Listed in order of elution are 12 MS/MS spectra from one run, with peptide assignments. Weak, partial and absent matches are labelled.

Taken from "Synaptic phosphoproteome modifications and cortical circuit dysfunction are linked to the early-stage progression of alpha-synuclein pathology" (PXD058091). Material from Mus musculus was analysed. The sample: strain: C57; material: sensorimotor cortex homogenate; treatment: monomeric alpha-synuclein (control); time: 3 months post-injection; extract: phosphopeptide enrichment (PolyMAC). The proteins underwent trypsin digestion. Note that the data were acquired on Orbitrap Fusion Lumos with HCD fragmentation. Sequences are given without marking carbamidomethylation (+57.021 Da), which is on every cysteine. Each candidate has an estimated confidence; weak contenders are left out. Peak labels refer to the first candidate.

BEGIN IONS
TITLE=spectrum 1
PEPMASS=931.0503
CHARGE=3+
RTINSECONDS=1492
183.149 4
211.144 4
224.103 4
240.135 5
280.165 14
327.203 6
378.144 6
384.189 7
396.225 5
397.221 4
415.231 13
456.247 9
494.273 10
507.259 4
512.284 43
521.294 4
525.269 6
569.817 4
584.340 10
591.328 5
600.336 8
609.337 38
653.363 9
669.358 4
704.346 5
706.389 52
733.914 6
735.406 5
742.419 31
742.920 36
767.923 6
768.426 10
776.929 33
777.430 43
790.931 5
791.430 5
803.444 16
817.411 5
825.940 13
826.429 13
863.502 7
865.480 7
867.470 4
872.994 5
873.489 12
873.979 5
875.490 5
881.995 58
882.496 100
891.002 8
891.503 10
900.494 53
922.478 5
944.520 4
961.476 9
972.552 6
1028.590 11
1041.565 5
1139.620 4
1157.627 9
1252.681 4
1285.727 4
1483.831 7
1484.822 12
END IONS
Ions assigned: 600.336: y5; 669.358: y6-H3PO4; 768.426: y7-H3PO4; 865.480: y8-H3PO4
Best hit: DAEAGGSQSQTPGSTASS(ph)EPVS(ph)PVQEK
ID confidence: 15%
Close rivals: DAEAGGSQSQTPGSTAS(ph)SEPVS(ph)PVQEK (confidence 15%); DAEAGGSQSQT(ph)PGSTASSEPVS(ph)PVQEK (confidence 10%); DAEAGGS(ph)QSQTPGSTASSEPVS(ph)PVQEK (confidence 5%)
These differ only in where the modification sits.

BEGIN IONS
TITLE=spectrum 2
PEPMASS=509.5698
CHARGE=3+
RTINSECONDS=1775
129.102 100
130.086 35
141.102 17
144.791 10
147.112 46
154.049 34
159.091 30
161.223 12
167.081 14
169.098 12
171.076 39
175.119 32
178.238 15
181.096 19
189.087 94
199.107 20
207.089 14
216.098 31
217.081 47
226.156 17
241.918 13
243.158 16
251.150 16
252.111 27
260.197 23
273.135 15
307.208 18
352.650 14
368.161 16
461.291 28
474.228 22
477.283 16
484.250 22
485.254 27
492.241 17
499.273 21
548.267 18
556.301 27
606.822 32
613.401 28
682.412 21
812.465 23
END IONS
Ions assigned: 147.112: y1; 260.197: y2; 613.401: y5; 307.208: y5++; 548.267: y8++; 217.081: b2; 129.102: y1-H2O; 130.086: y1-NH3; 499.273: y8-H3PO4++; 556.301: y9-H3PO4++; 606.822: y10-H3PO4++; 189.087: a2; 216.098: internal-TN; 226.156: internal-PK; 159.091: immonium W
Best hit: SETNWES(ph)PKQIK
ID confidence: 99%
Precursor mass error: +4.0 ppm
Matched intensity: 52%
Bonds covered: 5 of 11
Source protein: Protein LYRIC (Mtdh, Q80WJ7)
Organism: Mus musculus

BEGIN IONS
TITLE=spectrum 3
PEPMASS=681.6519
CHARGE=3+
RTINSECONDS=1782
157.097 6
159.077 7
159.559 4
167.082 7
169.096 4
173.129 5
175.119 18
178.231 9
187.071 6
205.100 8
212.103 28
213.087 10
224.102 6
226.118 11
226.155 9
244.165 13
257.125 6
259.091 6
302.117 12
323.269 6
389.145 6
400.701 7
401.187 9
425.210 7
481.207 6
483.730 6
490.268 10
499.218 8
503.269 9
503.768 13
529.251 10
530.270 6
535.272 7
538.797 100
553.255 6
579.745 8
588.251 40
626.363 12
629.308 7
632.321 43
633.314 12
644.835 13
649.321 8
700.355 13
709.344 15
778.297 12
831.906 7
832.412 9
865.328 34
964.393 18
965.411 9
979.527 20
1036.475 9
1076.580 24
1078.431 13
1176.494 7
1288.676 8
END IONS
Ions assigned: 175.119: y1; 626.363: y5; 979.527: y9; 490.268: y9++; 1076.580: y10; 538.797: y10++; 1288.676: y12; 644.835: y12++; 700.355: y13-NH3++; 302.117: b3-H3PO4; 401.187: b4-H3PO4; 529.251: b5-H3PO4; 257.125: internal-AAN
Best hit: T(ph)MSVQQPDPPAANPKPER
ID confidence: 45%
Close rivals: TMS(ph)VQQPDPPAANPKPER (confidence 40%)
These differ only in where the modification sits.
Source protein: Membrane-associated phosphatidylinositol transfer protein 3 (Pitpnm3, Q3UHE1)
Organism: Mus musculus

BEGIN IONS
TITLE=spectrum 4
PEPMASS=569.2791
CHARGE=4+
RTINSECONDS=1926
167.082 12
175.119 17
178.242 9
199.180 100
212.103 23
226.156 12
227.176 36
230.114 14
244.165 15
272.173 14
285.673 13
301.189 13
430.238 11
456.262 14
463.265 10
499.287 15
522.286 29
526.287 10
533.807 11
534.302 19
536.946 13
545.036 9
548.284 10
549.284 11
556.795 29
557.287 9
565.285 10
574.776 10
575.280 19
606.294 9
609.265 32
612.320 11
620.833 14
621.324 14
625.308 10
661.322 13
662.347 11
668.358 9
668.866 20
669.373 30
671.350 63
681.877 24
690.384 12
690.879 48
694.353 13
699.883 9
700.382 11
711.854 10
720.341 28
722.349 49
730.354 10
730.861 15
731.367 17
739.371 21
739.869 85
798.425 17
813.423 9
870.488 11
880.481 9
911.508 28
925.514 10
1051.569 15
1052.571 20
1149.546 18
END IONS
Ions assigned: 175.119: y1; 272.173: y2; 430.238: y4; 522.286: y10++; 720.341: y13++; 609.265: b6; 722.349: b7; 556.795: y11-H3PO4++; 620.833: y12-H3PO4++; 671.350: y13-H3PO4++; 694.353: a7
Best hit: VDHGAEIITQS(ph)PSRSSVASPR
ID confidence: 85%
Precursor mass error: +3.1 ppm
Matched intensity: 24%
Bonds covered: 7 of 20
Source protein: Microtubule-associated protein 2 (Map2, P20357)
Organism: Mus musculus

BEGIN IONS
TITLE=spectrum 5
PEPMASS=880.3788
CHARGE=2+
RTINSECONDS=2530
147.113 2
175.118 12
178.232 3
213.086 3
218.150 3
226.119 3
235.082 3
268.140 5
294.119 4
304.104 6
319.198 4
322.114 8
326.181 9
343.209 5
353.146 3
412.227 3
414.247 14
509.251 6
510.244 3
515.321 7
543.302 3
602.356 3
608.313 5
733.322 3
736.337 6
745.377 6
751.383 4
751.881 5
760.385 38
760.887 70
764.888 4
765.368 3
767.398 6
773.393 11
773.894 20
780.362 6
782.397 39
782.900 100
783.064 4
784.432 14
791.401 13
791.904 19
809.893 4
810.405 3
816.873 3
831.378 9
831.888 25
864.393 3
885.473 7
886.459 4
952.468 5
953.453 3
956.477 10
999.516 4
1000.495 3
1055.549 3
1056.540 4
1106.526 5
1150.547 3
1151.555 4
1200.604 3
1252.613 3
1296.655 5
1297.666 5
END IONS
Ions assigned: 175.118: y1; 343.209: y3; 414.247: y4; 784.432: y7; 956.477: y9; 1055.549: y10; 326.181: y3-NH3; 767.398: y7-NH3; 1296.655: y13-H3PO4; 268.140: b2-H3PO4; 831.378: precursor-H3PO4++; 1297.666: y13-H3PO4 isotope
Best hit: (ac)-S(ph)RATS(ph)VGDQLEAPAR
ID confidence: 75%
Close rivals: (ac)-S(ph)RAT(ph)SVGDQLEAPAR (confidence 25%)
These differ only in where the modification sits.

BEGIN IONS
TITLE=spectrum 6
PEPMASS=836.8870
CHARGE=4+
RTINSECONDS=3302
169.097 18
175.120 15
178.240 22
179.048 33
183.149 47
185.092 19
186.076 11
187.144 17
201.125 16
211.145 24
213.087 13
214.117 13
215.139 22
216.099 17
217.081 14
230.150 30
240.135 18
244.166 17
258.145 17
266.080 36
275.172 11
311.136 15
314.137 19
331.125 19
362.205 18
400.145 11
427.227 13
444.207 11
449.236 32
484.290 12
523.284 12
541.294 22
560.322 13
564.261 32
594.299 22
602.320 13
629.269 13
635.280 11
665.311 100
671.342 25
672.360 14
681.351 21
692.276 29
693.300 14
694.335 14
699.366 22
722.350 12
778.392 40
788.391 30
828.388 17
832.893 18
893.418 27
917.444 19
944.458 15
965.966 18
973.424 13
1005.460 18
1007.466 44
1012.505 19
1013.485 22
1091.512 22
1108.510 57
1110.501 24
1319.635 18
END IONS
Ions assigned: 275.172: y2; 362.205: y3; 449.236: y4; 564.261: y5; 665.311: y6; 778.392: y7; 893.418: y8; 1007.466: y9; 1108.510: y10; 258.145: y2-NH3; 213.087: b2-H2O; 314.137: b3-H2O; 541.294: b5-H2O; 699.366: b7-H3PO4; 1012.505: b10-H3PO4; 1013.485: b18-H3PO4++; 1110.501: b19-NH3++; 331.125: internal-TND; 444.207: internal-ITND
Best hit: ETTKVGT(ph)PTDIHS(ph)EKELPITNDITDSSQK
ID confidence: 40%
Close rivals: ET(ph)TKVGTPTDIHS(ph)EKELPITNDITDSSQK (confidence 20%); ETT(ph)KVGTPTDIHS(ph)EKELPITNDITDSSQK (confidence 10%); ETTKVGT(ph)PT(ph)DIHSEKELPITNDITDSSQK (confidence 5%)
These differ only in where the modification sits.

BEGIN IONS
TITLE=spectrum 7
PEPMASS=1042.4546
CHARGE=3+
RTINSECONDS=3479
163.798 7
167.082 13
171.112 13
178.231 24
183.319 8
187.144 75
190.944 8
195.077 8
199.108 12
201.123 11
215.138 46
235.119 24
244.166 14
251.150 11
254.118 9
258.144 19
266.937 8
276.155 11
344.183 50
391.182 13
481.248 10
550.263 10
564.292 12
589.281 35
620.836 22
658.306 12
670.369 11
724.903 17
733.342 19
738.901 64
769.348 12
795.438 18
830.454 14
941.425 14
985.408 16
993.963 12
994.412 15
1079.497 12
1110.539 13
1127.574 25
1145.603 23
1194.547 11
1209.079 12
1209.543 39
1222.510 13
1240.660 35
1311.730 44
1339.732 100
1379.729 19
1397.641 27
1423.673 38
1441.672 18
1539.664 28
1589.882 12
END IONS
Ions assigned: 276.155: y2; 391.182: y3; 589.281: y5; 215.138: b2; 344.183: b3; 258.144: y2-H2O; 658.306: y6-H3PO4; 1209.543: y10-H3PO4; 187.144: a2
Best hit: TLEVVS(ph)PSQSVTGSAGHTPYYQS(ph)PTDEK
ID confidence: 40%
Close rivals: TLEVVSPSQSVTGSAGHT(ph)PYYQS(ph)PTDEK (confidence 25%); TLEVVSPSQSVTGS(ph)AGHTPYYQS(ph)PTDEK (confidence 10%); TLEVVSPSQS(ph)VTGSAGHTPYYQS(ph)PTDEK (confidence 5%)
These differ only in where the modification sits.

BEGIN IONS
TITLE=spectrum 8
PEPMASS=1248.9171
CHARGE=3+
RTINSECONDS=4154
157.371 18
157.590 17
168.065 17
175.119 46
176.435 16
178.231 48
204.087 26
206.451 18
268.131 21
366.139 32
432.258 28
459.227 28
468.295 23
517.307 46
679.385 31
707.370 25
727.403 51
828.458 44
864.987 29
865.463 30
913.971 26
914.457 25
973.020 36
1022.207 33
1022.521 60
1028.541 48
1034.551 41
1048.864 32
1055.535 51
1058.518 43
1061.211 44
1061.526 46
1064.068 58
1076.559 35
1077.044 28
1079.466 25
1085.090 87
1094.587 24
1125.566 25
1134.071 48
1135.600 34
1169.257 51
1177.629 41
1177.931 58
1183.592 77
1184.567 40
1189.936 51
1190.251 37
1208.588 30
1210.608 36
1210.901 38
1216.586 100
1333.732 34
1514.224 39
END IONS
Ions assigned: 175.119: y1; 468.295: y4; 679.385: y6; 517.307: y9++; 707.370: y12++; 913.971: y17++; 1134.071: y22++; 1076.559: y21-H2O++; 1077.044: y21-NH3++; 1085.090: y22-H3PO4++; 1125.566: y22-NH3++; 1135.600: y23-H3PO4++; 459.227: internal-PVFD
Best hit: GMY(ph)DGPVFDLTTTPKGGTPAGSTRGS(ph)PTRPNPPVR
ID confidence: 15%
Close rivals: GMYDGPVFDLTTT(ph)PKGGTPAGSTRGS(ph)PTRPNPPVR (confidence 10%); GMYDGPVFDLT(ph)TTPKGGTPAGSTRGS(ph)PTRPNPPVR (confidence 5%)
These differ only in where the modification sits.

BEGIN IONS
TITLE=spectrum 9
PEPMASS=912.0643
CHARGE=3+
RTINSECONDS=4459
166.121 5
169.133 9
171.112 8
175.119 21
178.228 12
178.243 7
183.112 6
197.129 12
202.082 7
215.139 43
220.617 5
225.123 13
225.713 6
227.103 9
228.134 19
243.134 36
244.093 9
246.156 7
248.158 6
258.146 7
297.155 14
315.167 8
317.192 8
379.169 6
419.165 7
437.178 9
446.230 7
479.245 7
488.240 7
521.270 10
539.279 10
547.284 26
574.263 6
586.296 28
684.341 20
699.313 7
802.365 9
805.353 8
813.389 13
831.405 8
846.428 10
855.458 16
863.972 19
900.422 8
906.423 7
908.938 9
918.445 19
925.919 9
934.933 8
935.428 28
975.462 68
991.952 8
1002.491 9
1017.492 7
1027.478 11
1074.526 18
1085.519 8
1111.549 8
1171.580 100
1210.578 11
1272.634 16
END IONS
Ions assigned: 175.119: y1; 246.156: y2; 317.192: y3; 446.230: y4; 547.284: y5; 684.341: y6; 831.405: y7; 918.445: y8; 975.462: y9; 488.240: y9++; 1074.526: y10; 1171.580: y11; 586.296: y11++; 1272.634: y12; 243.134: b2; 813.389: y7-H2O; 900.422: y8-H2O; 225.123: b2-H2O; 539.279: b5-H3PO4; 215.139: a2; 169.133: internal-PV-CO; 171.112: internal-LG; 197.129: internal-PV; 202.082: internal-SGG; 228.134: internal-LN; 244.093: internal-GGE
Best hit: ELLNS(ph)LGGES(ph)SGGTTPVGSFHTEAAR
ID confidence: 35%
Close rivals: ELLNS(ph)LGGESS(ph)GGTTPVGSFHTEAAR (confidence 35%); ELLNSLGGES(ph)S(ph)GGTTPVGSFHTEAAR (confidence 15%); ELLNS(ph)LGGESSGGT(ph)TPVGSFHTEAAR (confidence 5%)
These differ only in where the modification sits.
Source protein: Rho guanine nucleotide exchange factor 11 (Arhgef11, Q68FM7)
Organism: Mus musculus

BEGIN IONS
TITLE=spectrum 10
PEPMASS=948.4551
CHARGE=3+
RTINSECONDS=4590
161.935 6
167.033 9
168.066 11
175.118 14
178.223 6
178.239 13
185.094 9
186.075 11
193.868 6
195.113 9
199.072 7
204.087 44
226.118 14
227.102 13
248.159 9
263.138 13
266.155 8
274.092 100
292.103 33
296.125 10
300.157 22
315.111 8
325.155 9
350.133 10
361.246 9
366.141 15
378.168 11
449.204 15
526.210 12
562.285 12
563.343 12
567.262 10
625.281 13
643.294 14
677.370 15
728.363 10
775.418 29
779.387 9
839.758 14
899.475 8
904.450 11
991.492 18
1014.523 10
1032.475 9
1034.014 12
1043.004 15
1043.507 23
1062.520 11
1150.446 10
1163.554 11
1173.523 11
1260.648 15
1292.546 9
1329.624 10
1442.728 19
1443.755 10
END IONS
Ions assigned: 248.159: y2; 361.246: y3; 563.343: y5; 775.418: y7; 904.450: y8; 991.492: y9; 1062.520: y10; 1260.648: y12; 300.157: b3; 562.285: b5; 1442.728: y14-H3PO4; 1043.004: y20-H3PO4++; 315.111: internal-PGC; 350.133: internal-ADY; 378.168: internal-DYV; 449.204: internal-ADYV; 1043.507: y20-H3PO4++ isotope
Best hit: LADYVVPGCQTVLS(ph)PTASEPDTTLTK
ID confidence: 85%
Precursor mass error: +3.1 ppm
Matched intensity: 31%
Bonds covered: 10 of 25
Source protein: HECT domain E3 ubiquitin protein ligase 4 (Hectd4, E9Q2E4)
Organism: Mus musculus

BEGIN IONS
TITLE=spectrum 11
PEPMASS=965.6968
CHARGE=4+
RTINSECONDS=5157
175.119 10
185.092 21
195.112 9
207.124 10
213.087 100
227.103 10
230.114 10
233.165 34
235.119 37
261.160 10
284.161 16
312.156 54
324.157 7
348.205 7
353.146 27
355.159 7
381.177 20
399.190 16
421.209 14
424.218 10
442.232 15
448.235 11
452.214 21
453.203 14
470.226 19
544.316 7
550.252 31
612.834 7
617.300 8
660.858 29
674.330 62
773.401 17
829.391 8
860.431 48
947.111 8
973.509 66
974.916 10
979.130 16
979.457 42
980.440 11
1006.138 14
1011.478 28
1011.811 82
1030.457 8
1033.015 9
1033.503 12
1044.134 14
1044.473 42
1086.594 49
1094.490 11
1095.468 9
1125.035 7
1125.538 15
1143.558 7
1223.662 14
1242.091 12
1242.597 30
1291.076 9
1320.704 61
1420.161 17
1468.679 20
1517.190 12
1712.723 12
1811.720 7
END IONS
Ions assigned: 175.119: y1; 448.235: y3; 674.330: y5; 773.401: y6; 860.431: y7; 973.509: y8; 1086.594: y9; 1223.662: y10; 1320.704: y11; 660.858: y11++; 1033.015: y20++; 1291.076: y24++; 1517.190: y28++; 1044.134: y29+++; 261.160: b2; 1125.035: y22-H3PO4++; 1242.091: y24-H3PO4++; 233.165: a2; 284.161: internal-SVP; 312.156: internal-PDV; 324.157: internal-PPE; 348.205: internal-PHL; 399.190: internal-PDVS; 421.209: internal-PPPE; 470.226: internal-PDVSA; 550.252: internal-PPPEE; 1044.473: y29+++ isotope; 1125.538: y22-H3PO4++ isotope; 1242.597: y24-H3PO4++ isotope
Best hit: FLPDVSAPPPEEPHS(ph)DSEGAGSGAQPHLLSVPELCR
ID confidence: 55%
Close rivals: FLPDVSAPPPEEPHSDS(ph)EGAGSGAQPHLLSVPELCR (confidence 20%); FLPDVSAPPPEEPHSDSEGAGS(ph)GAQPHLLSVPELCR (confidence 10%)
These differ only in where the modification sits.
Source protein: Reticulophagy regulator 2 (Retreg2, Q6NS82)
Organism: Mus musculus

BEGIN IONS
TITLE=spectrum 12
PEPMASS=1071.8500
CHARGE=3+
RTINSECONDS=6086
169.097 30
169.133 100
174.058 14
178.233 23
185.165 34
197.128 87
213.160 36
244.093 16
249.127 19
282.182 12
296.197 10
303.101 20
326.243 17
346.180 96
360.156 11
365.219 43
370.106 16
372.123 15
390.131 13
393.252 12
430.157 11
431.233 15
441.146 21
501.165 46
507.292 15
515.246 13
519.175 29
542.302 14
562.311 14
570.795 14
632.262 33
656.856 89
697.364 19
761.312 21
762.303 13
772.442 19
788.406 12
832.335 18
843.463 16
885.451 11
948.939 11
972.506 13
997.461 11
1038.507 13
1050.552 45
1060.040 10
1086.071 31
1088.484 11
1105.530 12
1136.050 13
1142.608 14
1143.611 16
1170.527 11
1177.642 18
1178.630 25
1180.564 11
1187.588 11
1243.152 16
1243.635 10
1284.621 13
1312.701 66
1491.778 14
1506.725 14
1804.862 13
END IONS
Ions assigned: 431.233: y5; 772.442: y8; 843.463: y9; 1312.701: y13; 656.856: y13++; 174.058: b1; 303.101: b2; 390.131: b3; 519.175: b4; 632.262: b5; 761.312: b6; 832.335: b7; 1050.552: y21-H3PO4++; 1086.071: y22-H3PO4++; 1142.608: y23-H3PO4++; 372.123: b3-H2O; 501.165: b4-H2O; 1506.725: b14-H3PO4; 282.182: internal-LAP
Best hit: (ac)-MESELEALAPRPAS(ph)PAEPPFQALVEAAGGR
ID confidence: 90%
Precursor mass error: +2.1 ppm
Matched intensity: 36%
Bonds covered: 11 of 29